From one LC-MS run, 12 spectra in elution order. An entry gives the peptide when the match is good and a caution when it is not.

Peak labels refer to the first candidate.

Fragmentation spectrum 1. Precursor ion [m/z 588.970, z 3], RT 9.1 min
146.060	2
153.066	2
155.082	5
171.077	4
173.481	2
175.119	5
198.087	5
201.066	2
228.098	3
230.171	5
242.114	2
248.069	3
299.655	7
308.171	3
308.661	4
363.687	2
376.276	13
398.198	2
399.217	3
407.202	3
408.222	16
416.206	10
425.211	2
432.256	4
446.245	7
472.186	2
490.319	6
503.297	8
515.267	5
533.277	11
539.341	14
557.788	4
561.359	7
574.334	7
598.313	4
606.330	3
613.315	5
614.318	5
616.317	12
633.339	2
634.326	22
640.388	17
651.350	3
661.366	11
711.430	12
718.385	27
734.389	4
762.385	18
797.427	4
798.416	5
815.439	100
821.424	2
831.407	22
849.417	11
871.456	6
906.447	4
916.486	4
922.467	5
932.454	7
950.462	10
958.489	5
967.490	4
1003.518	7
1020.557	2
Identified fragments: internal-PG 155.082; y1+ 175.119; tag ion 230.171; internal-PGS 242.114; y9-H2O++ 399.217; y9++ 408.222; y4+ 432.256; b2+ 446.245; y5+ 503.297; b3-H2O+ 515.267; b3+ 533.277; y6+ 574.334; a4+ 606.330; b4-H2O+ 616.317; b4+ 634.326; y7+ 661.366; y8+ 718.385; a5+ 734.389; b5+ 762.385; y9-H2O+ 797.427; y9-NH3+ 798.416; y9+ 815.439; a6+ 821.424; b6-H2O+ 831.407; b6+ 849.417; y10+ 916.486; a7+ 922.467; b7-H2O+ 932.454; b7+ 950.462; y11+ 1003.518
Possible identities: {"[TMT6plex]-SESTQSTPGSAASGIR": "near certain, 99%"}
Mods: a TMT 6/10/11-plex tag on the N-terminus
Monoisotopic mass: 1763.8853 Da
Share of listed intensity explained: 67%

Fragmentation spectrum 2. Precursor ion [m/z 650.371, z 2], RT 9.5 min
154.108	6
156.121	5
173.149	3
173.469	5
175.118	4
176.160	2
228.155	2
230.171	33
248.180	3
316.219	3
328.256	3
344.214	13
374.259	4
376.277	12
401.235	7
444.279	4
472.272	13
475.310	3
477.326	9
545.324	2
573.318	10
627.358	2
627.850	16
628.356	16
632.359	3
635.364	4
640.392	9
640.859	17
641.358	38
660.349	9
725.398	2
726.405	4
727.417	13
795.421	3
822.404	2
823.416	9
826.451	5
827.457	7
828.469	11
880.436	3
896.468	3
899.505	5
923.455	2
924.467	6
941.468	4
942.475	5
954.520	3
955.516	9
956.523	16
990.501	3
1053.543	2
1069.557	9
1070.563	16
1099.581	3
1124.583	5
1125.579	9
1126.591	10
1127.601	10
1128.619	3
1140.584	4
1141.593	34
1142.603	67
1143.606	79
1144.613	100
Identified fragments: tag ion 230.171; a1+ 316.219; b1+ 344.214; y1+ 376.277; b2+ 401.235; a3+ 444.279; b3+ 472.272; y2+ 477.326; a4+ 545.324; b4+ 573.318; a5+ 632.359; y3+ 640.392; precursor-H2O++ 641.358; b5+ 660.349; y4+ 727.417; a6+ 795.421; b6+ 823.416; y5+ 828.469; a7+ 896.468; y6+ 899.505; b7+ 924.467; y7+ 956.523
Possible identities: {"[TMT6plex]-NGATSYTK[TMT6plex]": "near certain, 99%"}
Mods: a TMT 6/10/11-plex tag on the N-terminus and a TMT 6/10/11-plex tag on K8
Monoisotopic mass: 1298.7236 Da
Share of listed intensity explained: 32%

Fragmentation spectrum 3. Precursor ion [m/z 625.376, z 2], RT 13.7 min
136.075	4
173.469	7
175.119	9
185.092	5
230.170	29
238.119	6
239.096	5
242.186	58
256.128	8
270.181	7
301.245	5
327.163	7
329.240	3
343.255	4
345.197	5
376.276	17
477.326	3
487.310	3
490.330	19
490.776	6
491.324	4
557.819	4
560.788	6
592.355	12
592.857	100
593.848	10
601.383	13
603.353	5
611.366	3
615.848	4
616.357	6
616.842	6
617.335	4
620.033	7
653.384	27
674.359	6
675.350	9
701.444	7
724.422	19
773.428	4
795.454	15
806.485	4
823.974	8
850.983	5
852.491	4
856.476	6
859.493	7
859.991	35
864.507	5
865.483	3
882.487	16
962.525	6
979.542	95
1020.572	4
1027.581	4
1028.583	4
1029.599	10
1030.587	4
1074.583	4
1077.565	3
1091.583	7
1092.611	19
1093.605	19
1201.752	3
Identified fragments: tag ion 230.170; b1+ 345.197; y1+ 376.276; y2+ 477.326; b4+ 674.359; b5+ 773.428; y5+ 806.485; b6-H2O+ 856.476
Possible identities: {"[TMT6plex]-DVTEVTK[TMT6plex]": "very likely, 90%"}
Mods: a TMT 6/10/11-plex tag on the N-terminus and a TMT 6/10/11-plex tag on K7
Monoisotopic mass: 1248.7331 Da
Share of listed intensity explained: 10%

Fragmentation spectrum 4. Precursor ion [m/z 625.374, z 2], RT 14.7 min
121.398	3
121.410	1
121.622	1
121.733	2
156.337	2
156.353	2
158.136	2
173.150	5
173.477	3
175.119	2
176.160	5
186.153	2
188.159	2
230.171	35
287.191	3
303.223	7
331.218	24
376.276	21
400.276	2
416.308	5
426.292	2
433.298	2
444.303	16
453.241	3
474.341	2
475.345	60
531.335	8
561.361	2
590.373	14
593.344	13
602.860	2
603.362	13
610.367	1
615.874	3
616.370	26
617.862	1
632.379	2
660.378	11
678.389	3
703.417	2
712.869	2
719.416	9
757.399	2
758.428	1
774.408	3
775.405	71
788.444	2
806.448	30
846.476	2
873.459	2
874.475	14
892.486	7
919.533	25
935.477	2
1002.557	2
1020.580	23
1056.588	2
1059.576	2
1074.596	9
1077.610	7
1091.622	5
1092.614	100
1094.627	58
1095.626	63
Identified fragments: tag ion 230.171; a1+ 303.223; b1+ 331.218; y1+ 376.276; a2+ 416.308; b2-H2O+ 426.292; b2+ 444.303; y2+ 475.345; b3+ 531.335; y3+ 590.373; precursor-H2O++ 616.370; a4+ 632.379; b4+ 660.378; y4+ 719.416; b5-H2O+ 757.399; b5+ 775.405; y5-H2O+ 788.444; y5+ 806.448; a6+ 846.476; b6+ 874.475; y6+ 919.533
Possible identities: {"[TMT6plex]-TLSEDVK[TMT6plex]": "near certain, 99%"}
Mods: a TMT 6/10/11-plex tag on the N-terminus and a TMT 6/10/11-plex tag on K7
Monoisotopic mass: 1248.7331 Da
Share of listed intensity explained: 51%

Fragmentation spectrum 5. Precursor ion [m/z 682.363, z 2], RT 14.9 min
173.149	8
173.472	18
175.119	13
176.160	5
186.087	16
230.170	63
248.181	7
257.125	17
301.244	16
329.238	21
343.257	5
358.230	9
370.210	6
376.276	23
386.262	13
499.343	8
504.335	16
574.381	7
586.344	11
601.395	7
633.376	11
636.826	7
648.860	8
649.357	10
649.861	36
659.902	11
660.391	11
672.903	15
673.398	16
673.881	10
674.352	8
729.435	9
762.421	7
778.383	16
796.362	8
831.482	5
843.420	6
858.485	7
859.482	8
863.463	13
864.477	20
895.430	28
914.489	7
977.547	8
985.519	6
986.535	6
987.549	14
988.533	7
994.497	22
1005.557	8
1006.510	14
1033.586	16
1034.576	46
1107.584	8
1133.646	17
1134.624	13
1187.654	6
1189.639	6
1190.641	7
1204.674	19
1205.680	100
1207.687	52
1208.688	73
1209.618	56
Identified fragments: y1+ 175.119; tag ion 230.170; b1+ 358.230; b3+ 586.344; y7+ 778.383; b6+ 914.489; b7+ 985.519; y9+ 1006.510
Possible identities: {"[TMT6plex]-QLDEQAAGFR": "very likely, 90%"}
Mods: a TMT 6/10/11-plex tag on the N-terminus
Monoisotopic mass: 1362.7095 Da
Share of listed intensity explained: 13%

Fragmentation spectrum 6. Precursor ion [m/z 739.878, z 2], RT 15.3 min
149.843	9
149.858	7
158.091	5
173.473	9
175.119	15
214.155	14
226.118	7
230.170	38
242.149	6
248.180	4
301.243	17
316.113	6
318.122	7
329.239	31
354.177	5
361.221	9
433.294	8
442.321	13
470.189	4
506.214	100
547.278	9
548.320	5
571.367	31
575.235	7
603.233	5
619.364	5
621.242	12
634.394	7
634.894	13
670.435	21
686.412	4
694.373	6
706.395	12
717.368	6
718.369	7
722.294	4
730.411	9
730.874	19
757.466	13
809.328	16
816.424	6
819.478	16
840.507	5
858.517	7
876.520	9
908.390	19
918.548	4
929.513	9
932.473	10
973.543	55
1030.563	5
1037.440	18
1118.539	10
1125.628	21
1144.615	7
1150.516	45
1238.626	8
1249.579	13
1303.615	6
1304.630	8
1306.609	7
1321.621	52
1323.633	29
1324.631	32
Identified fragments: y1-NH3+ 158.091; y1+ 175.119; tag ion 230.170; y3+ 361.221; y5+ 547.278; precursor-H2O++ 730.874; b7+ 932.473; b9+ 1118.539; b11+ 1304.630
Possible identities: {"[TMT6plex]-GMQGLTDADVSR": "toss-up, 60%", "[TMT6plex]-VLC[Carbamidomethyl]C[Carbamidomethyl]ELWGGR": "long shot, 5%"}
Different peptides fit this precursor.

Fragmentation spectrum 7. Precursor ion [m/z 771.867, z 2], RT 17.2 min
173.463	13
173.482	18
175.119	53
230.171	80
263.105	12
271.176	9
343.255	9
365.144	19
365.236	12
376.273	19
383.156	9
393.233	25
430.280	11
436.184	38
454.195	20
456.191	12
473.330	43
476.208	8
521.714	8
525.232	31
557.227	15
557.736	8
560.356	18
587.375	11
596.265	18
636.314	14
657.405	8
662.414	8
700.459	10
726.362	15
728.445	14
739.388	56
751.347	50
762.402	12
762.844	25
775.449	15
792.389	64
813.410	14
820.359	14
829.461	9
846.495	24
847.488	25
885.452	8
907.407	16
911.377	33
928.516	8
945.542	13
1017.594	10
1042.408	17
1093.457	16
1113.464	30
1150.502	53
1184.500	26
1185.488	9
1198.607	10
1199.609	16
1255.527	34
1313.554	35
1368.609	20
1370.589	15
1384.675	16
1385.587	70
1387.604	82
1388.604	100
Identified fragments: y1+ 175.119; tag ion 230.171; y2-NH3+ 271.176; a1+ 365.236; b1+ 393.233; y4+ 430.280; b4+ 636.314; b5+ 751.347; y7+ 792.389; y8+ 907.407; b6+ 911.377; b7+ 1042.408; y10+ 1093.457; b8+ 1113.464; y11+ 1150.502; b9+ 1184.500; b10+ 1255.527; b11+ 1368.609
Possible identities: {"[TMT6plex]-YGGEDC[Carbamidomethyl]MAAAIR": "near certain, 99%"}
Mods: a TMT 6/10/11-plex tag on the N-terminus and carbamidomethylation on C6
Monoisotopic mass: 1541.7169 Da
Share of listed intensity explained: 37%

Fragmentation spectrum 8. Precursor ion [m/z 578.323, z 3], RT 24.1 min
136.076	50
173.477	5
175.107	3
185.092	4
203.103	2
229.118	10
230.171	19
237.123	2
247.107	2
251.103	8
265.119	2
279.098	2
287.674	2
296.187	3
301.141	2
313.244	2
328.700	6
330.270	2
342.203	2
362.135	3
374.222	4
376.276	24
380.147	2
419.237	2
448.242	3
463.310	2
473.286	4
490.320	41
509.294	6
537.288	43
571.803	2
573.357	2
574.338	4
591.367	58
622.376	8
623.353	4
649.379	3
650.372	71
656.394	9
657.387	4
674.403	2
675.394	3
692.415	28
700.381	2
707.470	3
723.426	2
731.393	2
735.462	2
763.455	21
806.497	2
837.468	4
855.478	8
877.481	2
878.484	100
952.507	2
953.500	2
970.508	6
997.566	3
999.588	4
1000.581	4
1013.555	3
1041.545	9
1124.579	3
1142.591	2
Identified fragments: Imm-Y 136.076; internal-TT-CO 175.107; internal-TT-H2O 185.092; internal-TT 203.103; internal-LD 229.118; tag ion 230.171; internal-YT-CO 237.123; internal-YT-H2O 247.107; internal-DY-CO 251.103; internal-YT 265.119; internal-DY 279.098; y3-NH3++ 287.674; y3++ 296.187; internal-ILD 342.203; internal-DYT-H2O 362.135; b2+ 374.222; y1+ 376.276; internal-DYT 380.147; y5-H2O++ 419.237; y2+ 490.320; a3+ 509.294; b3+ 537.288; y3-H2O+ 573.357; y3-NH3+ 574.338; y3+ 591.367; a4+ 622.376; b4+ 650.372; y4-H2O+ 674.403; y4-NH3+ 675.394; y4+ 692.415; a5+ 735.462; b5+ 763.455; y5-H2O+ 837.468; y5+ 855.478; b6+ 878.484; y6+ 970.508; a7+ 1013.555; b7+ 1041.545; b8-H2O+ 1124.579; b8+ 1142.591
Possible identities: {"[TMT6plex]-SGYILDYTTNK[TMT6plex]": "near certain, 99%"}
Mods: a TMT 6/10/11-plex tag on the N-terminus and a TMT 6/10/11-plex tag on K11
Monoisotopic mass: 1731.9449 Da
Share of listed intensity explained: 88%

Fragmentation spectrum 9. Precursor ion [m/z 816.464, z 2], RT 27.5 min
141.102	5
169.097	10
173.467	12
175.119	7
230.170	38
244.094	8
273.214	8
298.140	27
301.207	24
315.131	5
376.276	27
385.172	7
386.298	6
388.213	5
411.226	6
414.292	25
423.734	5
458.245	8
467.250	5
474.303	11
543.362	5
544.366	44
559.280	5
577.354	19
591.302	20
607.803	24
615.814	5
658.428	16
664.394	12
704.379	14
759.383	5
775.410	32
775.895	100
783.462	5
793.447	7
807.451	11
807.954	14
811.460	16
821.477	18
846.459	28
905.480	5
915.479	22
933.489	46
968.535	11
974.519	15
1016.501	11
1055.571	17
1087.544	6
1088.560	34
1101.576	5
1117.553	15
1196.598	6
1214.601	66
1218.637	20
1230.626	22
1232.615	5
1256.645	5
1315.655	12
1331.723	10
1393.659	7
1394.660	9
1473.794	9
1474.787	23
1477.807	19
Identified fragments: tag ion 230.170; a1+ 273.214; b1+ 301.207; y1+ 376.276; a2+ 386.298; b2+ 414.292; y3+ 544.366; b3+ 577.354; b4+ 664.394; a5+ 783.462; b5-H2O+ 793.447; precursor-H2O++ 807.451; precursor-NH3++ 807.954; b5+ 811.460; y5+ 821.477; y6+ 968.535; b6+ 974.519; y7+ 1055.571; b7+ 1088.560; y8+ 1218.637; b9+ 1256.645; y9+ 1331.723
Possible identities: {"[TMT6plex]-AIYSFYNPAK[TMT6plex]": "near certain, 99%"}
Mods: a TMT 6/10/11-plex tag on the N-terminus and a TMT 6/10/11-plex tag on K10
Monoisotopic mass: 1630.9125 Da
Share of listed intensity explained: 37%

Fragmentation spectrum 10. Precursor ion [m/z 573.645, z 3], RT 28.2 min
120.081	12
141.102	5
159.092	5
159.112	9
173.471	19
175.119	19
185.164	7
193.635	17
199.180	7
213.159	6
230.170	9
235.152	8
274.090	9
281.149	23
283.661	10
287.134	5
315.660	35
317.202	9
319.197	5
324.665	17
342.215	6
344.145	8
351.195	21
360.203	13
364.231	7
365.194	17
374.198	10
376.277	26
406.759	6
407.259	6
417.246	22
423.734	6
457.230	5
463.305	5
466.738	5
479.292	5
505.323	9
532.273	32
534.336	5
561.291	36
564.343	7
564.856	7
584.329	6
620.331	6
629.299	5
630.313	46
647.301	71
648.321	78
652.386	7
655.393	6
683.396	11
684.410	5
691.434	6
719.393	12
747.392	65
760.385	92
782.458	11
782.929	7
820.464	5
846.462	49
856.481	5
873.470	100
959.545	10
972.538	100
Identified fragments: y1+ 175.119; internal-VI-CO 185.164; internal-VI 213.159; tag ion 230.170; y2-NH3+ 287.134; b1+ 317.202; internal-LDD 344.145; y3+ 417.246; internal-ILDD 457.230; y4+ 532.273; b3+ 561.291; b4-CH4SO+ 584.329; a4+ 620.331; b4-H2O+ 630.313; y5+ 647.301; b4+ 648.321; b5-CH4SO+ 683.396; a5+ 719.393; b5+ 747.392; y6+ 760.385; b6-CH4SO+ 782.458; b6+ 846.462; y7+ 873.470; b7+ 959.545; y8+ 972.538
Possible identities: {"[TMT6plex]-SPM[Oxidation]SVVILDDIER": "near certain, 99%"}
Mods: a TMT 6/10/11-plex tag on the N-terminus and oxidation on M3
Monoisotopic mass: 1717.9123 Da
Share of listed intensity explained: 68%

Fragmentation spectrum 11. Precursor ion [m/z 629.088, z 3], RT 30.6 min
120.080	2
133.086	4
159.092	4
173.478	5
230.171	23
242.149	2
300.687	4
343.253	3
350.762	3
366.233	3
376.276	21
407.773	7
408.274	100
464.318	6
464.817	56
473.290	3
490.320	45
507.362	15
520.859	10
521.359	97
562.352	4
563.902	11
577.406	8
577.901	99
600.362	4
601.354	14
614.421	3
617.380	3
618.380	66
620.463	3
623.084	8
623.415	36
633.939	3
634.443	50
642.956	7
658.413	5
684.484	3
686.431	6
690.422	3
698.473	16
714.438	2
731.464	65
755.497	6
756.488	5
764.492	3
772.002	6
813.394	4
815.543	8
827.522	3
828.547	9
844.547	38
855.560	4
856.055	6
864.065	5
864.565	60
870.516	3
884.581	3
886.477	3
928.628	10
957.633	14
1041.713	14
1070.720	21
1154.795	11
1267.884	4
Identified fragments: tag ion 230.171; internal-LQ 242.149; b1+ 343.253; b2++ 350.762; y4++ 366.233; y1+ 376.276; b3++ 408.274; b4++ 464.817; y2-NH3+ 473.290; y2+ 490.320; b5++ 521.359; b6++ 577.901; y3-NH3+ 601.354; y3+ 618.380; precursor-H2O+++ 623.084; precursor-NH3+++ 623.415; b7++ 634.443; b8++ 698.473; y4-NH3+ 714.438; y4+ 731.464; b9++ 755.497; y9++ 772.002; b3+ 815.543; y5-NH3+ 827.522; y5+ 844.547; b4+ 928.628; y6+ 957.633; b5+ 1041.713; y7+ 1070.720; b6+ 1154.795; b7+ 1267.884
Possible identities: {"[TMT6plex]-LK[TMT6plex]DIIILQNK[TMT6plex]": "near certain, 99%"}
Mods: a TMT 6/10/11-plex tag on the N-terminus, a TMT 6/10/11-plex tag on K2 and a TMT 6/10/11-plex tag on K10
Monoisotopic mass: 1884.2381 Da
Share of listed intensity explained: 79%

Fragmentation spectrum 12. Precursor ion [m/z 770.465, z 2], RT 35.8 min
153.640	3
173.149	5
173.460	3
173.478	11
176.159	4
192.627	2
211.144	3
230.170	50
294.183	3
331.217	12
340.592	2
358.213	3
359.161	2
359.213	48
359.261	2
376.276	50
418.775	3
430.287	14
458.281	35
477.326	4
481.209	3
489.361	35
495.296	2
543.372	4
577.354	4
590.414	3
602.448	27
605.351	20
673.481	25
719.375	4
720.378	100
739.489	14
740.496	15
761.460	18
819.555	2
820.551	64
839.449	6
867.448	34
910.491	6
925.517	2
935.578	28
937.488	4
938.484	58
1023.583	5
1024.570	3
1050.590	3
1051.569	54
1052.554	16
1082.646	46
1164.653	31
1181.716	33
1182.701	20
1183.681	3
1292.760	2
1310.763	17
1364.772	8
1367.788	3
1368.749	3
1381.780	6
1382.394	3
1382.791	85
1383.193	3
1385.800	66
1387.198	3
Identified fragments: tag ion 230.170; a1+ 331.217; b1+ 359.213; y1+ 376.276; a2+ 430.287; b2+ 458.281; internal-FDFA 481.209; y2+ 489.361; a3+ 577.354; y3+ 602.448; b3+ 605.351; y4+ 673.481; b4+ 720.378; precursor-H2O++ 761.460; y5+ 820.551; a5+ 839.449; b5+ 867.448; a6+ 910.491; y6+ 935.578; b6+ 938.484; b7+ 1051.569; y7+ 1082.646; b8+ 1164.653; y8+ 1181.716
Possible identities: {"[TMT6plex]-EVFDFALLK[TMT6plex]": "near certain, 99%"}
Mods: a TMT 6/10/11-plex tag on the N-terminus and a TMT 6/10/11-plex tag on K9
Monoisotopic mass: 1538.9114 Da
Share of listed intensity explained: 70%

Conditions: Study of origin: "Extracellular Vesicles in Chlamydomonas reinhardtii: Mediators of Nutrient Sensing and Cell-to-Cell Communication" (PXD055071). The sample under study is from Chlamydomonas reinhardtii. Enzymatic digestion was performed using trypsin. Measured on Orbitrap Fusion (HCD).